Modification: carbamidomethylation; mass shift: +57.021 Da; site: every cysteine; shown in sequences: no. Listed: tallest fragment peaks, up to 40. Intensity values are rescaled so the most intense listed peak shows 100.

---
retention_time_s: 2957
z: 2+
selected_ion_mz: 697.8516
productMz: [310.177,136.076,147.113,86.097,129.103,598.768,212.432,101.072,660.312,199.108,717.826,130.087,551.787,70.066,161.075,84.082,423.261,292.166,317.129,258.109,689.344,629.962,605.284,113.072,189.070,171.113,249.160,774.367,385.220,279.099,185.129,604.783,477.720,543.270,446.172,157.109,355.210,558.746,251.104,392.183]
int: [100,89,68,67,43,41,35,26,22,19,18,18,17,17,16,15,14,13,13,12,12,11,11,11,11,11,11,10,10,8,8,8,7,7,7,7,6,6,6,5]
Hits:
1. RVESYSSYIYK, 90%
Modifications: none
Molecular formula: C64H95N15O20
Matched intensity: 56%
Bond coverage: 4 of 10
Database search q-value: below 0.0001
Source protein: Histone H2B (CNAG_06746, J9VKB8)
Organism: Cryptococcus neoformans
Measured neutral mass: 1393.689 Da
Stretches of unproven order: R1-E3, S4-Y8
Peak annotations: 147.113 (y1), 310.177 (y2), 423.261 (y3), 385.220 (b3), 543.270 (b9(2+)), 129.103 (y1-18), 130.087 (y1-17), 292.166 (y2-18), 477.720 (b8-18(2+)), 689.344 (p-17(2+)), 251.104 (int(SY)), 84.082 (imm K-17), 86.097 (imm L/I), 136.076 (imm Y)

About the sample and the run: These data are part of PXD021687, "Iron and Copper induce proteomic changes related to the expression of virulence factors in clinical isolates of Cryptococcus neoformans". Origin (species): Cryptococcus neoformans VNI. Sample details: strain: clinical isolate 2807 (VNI); material: cytoplasmic protein extract of yeast cells; medium: minimal medium. The digesting enzyme was trypsin. Instrument for these spectra: Q Exactive HF.